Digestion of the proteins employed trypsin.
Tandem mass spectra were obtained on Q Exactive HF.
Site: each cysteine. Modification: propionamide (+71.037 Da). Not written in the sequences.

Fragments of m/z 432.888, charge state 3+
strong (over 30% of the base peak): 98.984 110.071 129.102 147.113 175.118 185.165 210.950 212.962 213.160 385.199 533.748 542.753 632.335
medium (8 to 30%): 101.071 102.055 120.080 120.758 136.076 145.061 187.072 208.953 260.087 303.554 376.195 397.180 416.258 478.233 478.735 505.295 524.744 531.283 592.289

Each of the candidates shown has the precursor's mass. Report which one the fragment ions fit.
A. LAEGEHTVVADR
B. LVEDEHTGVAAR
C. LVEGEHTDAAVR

C: LVEGEHTDAAVR.

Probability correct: 0.99
Fragment assignments: 175.118 y(1) | 416.258 y(4) | 531.283 y(5) | 632.335 y(6) | 385.199 y(7)++ | 478.233 y(9)++ | 542.753 y(10)++ | 592.289 y(11)++ | 213.160 b(2) | 376.195 y(7)-H2O++ | 533.748 y(10)-H2O++ | 185.165 a(2) | 187.072 internal-EG | 102.055 E immonium | 110.071 H immonium